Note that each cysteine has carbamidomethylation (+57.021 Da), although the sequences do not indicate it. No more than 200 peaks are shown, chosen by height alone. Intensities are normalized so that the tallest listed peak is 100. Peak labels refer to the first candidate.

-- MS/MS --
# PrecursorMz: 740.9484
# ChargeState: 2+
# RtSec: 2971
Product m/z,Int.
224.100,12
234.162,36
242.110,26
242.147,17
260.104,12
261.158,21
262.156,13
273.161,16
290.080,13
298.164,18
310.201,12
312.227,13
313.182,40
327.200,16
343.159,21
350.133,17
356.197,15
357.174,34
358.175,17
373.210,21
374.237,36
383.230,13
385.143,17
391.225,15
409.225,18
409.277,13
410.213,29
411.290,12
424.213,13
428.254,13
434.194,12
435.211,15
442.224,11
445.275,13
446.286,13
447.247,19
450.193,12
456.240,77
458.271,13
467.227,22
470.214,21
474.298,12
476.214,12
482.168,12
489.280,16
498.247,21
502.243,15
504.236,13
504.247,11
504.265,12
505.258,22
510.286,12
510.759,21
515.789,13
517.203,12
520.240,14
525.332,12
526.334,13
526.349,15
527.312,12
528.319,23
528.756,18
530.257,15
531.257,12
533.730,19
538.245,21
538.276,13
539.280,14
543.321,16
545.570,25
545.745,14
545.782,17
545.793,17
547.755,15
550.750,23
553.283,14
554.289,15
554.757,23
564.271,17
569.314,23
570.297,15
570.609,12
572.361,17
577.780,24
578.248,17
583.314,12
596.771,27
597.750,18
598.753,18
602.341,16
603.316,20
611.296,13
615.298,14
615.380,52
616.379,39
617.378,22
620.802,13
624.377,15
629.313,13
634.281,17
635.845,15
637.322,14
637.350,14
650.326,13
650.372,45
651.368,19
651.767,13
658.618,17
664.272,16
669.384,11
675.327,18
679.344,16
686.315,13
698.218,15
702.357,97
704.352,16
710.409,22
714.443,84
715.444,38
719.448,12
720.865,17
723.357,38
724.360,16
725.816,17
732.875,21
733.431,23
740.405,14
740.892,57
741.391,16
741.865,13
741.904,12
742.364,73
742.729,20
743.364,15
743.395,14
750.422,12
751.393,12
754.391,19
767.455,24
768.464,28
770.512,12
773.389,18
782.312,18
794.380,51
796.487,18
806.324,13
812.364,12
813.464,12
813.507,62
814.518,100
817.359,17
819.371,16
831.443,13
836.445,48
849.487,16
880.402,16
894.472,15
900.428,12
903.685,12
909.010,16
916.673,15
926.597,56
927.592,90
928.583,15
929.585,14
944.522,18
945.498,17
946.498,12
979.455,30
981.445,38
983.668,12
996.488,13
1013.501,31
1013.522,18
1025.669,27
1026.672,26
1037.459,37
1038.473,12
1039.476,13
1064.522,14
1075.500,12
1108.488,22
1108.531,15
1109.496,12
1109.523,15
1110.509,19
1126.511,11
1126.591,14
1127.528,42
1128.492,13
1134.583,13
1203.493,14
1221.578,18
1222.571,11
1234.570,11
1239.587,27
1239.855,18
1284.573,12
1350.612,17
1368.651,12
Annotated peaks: 273.161 (y2-H2O), 357.174 (b3), 358.175 (b3 13C), 456.240 (b4), 538.276 (b5-NH3), 615.380 (y5), 616.379 (y5 13C), 617.378 (y5 13C2), 650.372 (b6-H2O), 714.443 (y6), 715.444 (y6 13C), 750.422 (b7-NH3), 767.455 (b7), 796.487 (y7-NH3), 813.507 (y7), 849.487 (b8-NH3), 926.597 (y8), 1025.669 (y9), 1026.672 (y9 13C)
Candidate sequences:
#1 IENVVLVVPVKTK(+43.01) | tentative
#2 IENVVLVVPVK(+43.01)TK | tentative
The site of the modification is ambiguous.

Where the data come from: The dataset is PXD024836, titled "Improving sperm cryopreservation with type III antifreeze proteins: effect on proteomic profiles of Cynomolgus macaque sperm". Experimental condition: organism: Macaca fascicularis; material: sperm. The digesting enzyme was trypsin. Which instrument? timsTOF Pro.